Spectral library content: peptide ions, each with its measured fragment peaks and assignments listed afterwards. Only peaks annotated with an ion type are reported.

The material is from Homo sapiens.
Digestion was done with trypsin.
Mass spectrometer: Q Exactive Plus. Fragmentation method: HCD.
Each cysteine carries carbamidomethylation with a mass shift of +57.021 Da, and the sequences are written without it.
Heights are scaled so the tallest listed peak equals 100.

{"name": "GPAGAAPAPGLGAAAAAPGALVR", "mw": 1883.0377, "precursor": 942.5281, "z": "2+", "peaks": [[141.102,3.1,"internal PA-CO"],[155.081,10.2,"b2"],[169.097,4.9,"internal PA"],[175.119,5.0,"y1"],[226.118,14.6,"b3"],[283.141,5.0,"b4"],[297.154,4.7,"internal PAGA"],[323.170,12.9,"internal PAPG"],[326.182,11.2,"a5"],[354.177,27.1,"b5"],[368.191,10.6,"internal PAGAA"],[396.224,4.0,"internal PGLGA"],[397.218,13.8,"a6"],[407.203,14.3,"b6-H2O"],[425.216,25.2,"b6"],[467.261,4.8,"internal PGLGAA"],[494.274,3.2,"a7"],[522.265,9.5,"b7"],[565.308,5.2,"a8"],[593.304,13.3,"b8"],[612.382,24.5,"y6"],[646.376,36.8,"y15++"],[683.422,5.3,"y7"],[730.415,3.3,"y17++"],[754.456,16.0,"y8"],[825.490,16.1,"y9"],[896.525,15.3,"y10"],[967.571,5.1,"y11"],[1024.590,28.6,"y12"],[1194.693,5.0,"y14"],[1291.746,72.2,"y15"],[1362.797,4.3,"y16"],[1459.834,100.0,"y17"],[1530.880,11.4,"y18"]]}
Confidence in the match: very high

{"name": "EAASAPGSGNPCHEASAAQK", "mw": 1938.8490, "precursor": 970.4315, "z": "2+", "peaks": [[141.065,21.7,"internal AS-H2O"],[147.112,18.5,"y1"],[155.081,12.3,"internal PG"],[159.075,18.6,"internal AS"],[173.091,20.1,"a2"],[183.076,16.6,"b2-H2O"],[201.086,46.3,"b2"],[212.102,22.1,"internal NP"],[226.118,16.8,"internal APG"],[230.112,12.9,"internal AAS"],[254.112,18.2,"b3-H2O"],[257.159,19.4,"y2-H2O"],[258.143,28.9,"y2-NH3"],[272.122,32.5,"b3"],[275.169,19.1,"y2"],[313.148,14.6,"internal SAPG"],[341.144,100.0,"b4-H2O"],[346.206,26.9,"y3"],[359.154,30.7,"b4"],[412.181,30.7,"b5-H2O"],[413.177,52.8,"internal PGSGN"],[417.243,15.3,"y4"],[430.192,17.9,"b5"],[504.274,24.0,"y5"],[575.313,23.2,"y6"],[683.278,12.4,"b14++"],[704.352,20.4,"y7"],[747.328,23.5,"y15-NH3++"],[747.826,29.6,"y15-NH3++ isotope"],[755.834,58.2,"y15++"],[824.334,13.3,"b18-H2O++"],[841.416,24.2,"y8"],[1098.495,52.3,"y10"],[1236.499,20.6,"b13"],[1269.555,13.7,"y12"],[1510.664,55.7,"y15"]]}
Confidence in the match: very high

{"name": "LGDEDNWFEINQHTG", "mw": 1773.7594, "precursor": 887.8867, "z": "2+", "peaks": [[159.091,100.0,"imm. W"],[286.138,30.4,"b3"],[296.133,26.8,"y3-H2O"],[302.098,9.4,"internal GDE"],[314.143,47.1,"y3"],[424.193,7.3,"y4-H2O"],[425.173,8.9,"y4-NH3"],[530.206,23.0,"b5"],[538.231,8.3,"y5-H2O"],[539.220,9.5,"y5-NH3"],[556.244,31.5,"y5"],[669.325,21.0,"y6"],[780.358,9.9,"y7-H2O"],[798.371,24.0,"y7"],[927.426,11.9,"y8-H2O"],[945.432,42.9,"y8"],[1245.575,7.1,"y10"]]}
Confidence in the match: very high